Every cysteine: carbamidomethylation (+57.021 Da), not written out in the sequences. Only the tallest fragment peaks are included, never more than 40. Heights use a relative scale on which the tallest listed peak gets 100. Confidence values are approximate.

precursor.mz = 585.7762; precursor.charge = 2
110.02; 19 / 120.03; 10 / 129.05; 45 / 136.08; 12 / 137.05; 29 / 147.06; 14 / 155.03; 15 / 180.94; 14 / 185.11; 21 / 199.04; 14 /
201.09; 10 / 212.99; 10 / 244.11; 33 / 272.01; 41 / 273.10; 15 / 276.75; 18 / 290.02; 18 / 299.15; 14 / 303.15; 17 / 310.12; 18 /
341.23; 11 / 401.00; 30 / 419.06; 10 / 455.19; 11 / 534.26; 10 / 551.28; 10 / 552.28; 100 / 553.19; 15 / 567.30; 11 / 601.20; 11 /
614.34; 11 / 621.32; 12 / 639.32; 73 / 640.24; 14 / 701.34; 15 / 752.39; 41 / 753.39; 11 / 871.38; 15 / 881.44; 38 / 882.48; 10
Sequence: ECELSPGVNR[Label:13C(6)15N(4)] (0.99)
Theoretical neutral mass: 1169.5374 Da
Precursor error: +0.3 ppm
Explained intensity: 59%
Backbone bonds with an ion: 7 of 9
Source protein: Serrate RNA effector molecule homolog (SRRT, Q9BXP5)
Location: 489-498
Taxon: Homo sapiens
Precursor neutral mass: 1169.538 Da
Order taken from the database: E1-C2, G7-V8
Peak annotations:
110.02; 19 ? / 120.03; 10 ? / 129.05; 45 ? / 136.08; 12 ? / 137.05; 29 ? / 147.06; 14 ? / 155.03; 15 ? / 180.94; 14 ? / 185.11; 21 y1 / 199.04; 14 ? /
201.09; 10 ? / 212.99; 10 ? / 244.11; 33 ? / 272.01; 41 b2-H2O / 273.10; 15 ? / 276.75; 18 y5^2 / 290.02; 18 b2 / 299.15; 14 y2 / 303.15; 17 ? / 310.12; 18 ? /
341.23; 11 ? / 401.00; 30 b3-H2O / 419.06; 10 b3 / 455.19; 11 y4 / 534.26; 10 y5-H2O / 551.28; 10 ? / 552.28; 100 y5 / 553.19; 15 y5 13C / 567.30; 11 ? / 601.20; 11 b5-H2O /
614.34; 11 ? / 621.32; 12 y6-H2O / 639.32; 73 y6 / 640.24; 14 y6 13C / 701.34; 15 ? / 752.39; 41 y7 / 753.39; 11 y7 13C / 871.38; 15 ? / 881.44; 38 y8 / 882.48; 10 y8 13C

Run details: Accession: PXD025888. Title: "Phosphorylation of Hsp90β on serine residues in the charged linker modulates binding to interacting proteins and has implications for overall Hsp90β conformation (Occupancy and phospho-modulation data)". Material from Homo sapiens was analysed. Data were collected on Orbitrap Fusion. Fragment tolerance: 0.5 m/z.